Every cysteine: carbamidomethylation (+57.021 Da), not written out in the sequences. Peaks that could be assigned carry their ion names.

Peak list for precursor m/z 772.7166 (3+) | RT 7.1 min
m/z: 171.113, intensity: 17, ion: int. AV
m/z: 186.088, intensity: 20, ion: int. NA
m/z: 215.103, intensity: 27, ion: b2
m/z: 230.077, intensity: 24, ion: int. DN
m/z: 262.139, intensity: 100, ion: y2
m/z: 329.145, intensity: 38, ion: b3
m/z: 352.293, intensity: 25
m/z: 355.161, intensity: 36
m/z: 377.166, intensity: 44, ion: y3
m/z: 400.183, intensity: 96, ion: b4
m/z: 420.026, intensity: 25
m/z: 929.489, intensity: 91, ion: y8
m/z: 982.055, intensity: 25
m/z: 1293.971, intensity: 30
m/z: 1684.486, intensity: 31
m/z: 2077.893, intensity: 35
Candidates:
1. VDNAVASFDPDQKPIVDKDDK (confidence 90%)
Modifications: none; Formula: C100H158N26O37; Error: -0.1 ppm; Intensity explained: 69%; Backbone bonds with an ion: 6 of 20; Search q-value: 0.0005; Protein: Cag pathogenicity island protein 26 (cagA, A0A2Z5W9U8); Measured neutral mass: 2315.128 Da; Stretches of unproven order: V1-D2, V5-K13, P14-K18, D20-K21

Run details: Sample details: organism: Helicobacter pylori. For digestion, trypsin was used.